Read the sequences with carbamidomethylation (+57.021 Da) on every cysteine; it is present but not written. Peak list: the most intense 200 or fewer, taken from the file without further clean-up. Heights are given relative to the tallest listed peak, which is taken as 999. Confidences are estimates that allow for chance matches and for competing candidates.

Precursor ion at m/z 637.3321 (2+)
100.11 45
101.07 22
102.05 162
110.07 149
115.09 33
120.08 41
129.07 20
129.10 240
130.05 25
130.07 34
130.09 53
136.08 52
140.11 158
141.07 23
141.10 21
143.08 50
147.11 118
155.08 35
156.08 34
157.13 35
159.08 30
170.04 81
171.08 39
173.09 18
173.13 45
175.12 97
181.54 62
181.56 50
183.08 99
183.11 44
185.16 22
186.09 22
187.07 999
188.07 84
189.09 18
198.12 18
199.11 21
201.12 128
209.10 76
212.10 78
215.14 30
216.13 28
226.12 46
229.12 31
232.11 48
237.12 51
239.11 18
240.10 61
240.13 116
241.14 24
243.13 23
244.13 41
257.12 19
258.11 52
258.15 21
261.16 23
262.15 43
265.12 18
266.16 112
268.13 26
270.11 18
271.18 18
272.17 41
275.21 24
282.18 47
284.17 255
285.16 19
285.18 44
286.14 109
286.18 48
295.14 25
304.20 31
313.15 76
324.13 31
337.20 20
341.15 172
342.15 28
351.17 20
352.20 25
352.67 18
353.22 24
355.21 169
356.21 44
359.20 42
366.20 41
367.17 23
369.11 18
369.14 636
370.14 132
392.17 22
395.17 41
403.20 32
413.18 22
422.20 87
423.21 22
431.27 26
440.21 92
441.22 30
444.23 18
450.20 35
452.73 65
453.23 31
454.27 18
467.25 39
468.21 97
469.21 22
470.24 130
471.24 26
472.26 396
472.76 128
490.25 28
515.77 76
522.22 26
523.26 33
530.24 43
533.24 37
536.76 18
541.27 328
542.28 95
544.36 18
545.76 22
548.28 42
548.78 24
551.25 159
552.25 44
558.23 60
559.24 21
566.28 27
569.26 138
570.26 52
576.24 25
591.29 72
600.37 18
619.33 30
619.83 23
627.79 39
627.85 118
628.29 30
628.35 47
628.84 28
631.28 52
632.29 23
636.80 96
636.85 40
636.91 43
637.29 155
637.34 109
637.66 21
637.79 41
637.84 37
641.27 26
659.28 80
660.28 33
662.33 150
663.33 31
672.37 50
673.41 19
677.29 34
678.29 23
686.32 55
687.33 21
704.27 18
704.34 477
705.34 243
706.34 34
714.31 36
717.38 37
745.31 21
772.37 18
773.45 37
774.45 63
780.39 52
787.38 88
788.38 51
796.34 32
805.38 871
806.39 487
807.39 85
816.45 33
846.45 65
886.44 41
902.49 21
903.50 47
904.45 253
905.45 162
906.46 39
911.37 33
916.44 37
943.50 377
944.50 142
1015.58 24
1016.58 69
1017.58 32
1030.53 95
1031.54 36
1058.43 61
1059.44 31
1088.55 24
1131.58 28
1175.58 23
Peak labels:
- y1, 175.12
- y2, 272.17
- y3, 359.20
- y4, 490.25
- y5, 591.29
- y6, 662.33
- y7, 846.45
- y8, 943.50
- y8++, 472.26
- y9, 1030.53
- y9++, 515.77
- y10, 1131.58
- b2, 143.08
- b3, 244.13
- b3-H2O, 226.12
- b4-H2O, 313.15
- b11-H2O++, 541.27
- a2, 115.09
- a3, 216.13
- y8++ isotope, 472.76
- y6 isotope, 663.33
- y8 isotope, 944.50
- y9 isotope, 1031.54
Putative peptide: AATSPK[+56.0262]ATMSPR (highly likely)
Modifications: propionylation on K6
Calculated mass: 1272.6496 Da
Intensity explained: 16%
Stretches of unproven order: none

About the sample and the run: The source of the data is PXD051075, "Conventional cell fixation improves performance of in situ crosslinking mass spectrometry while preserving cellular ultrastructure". The study's record names Escherichia coli and Homo sapiens. Digestion of the proteins employed trypsin. MS2 spectra: HCD, acquired on Orbitrap Eclipse.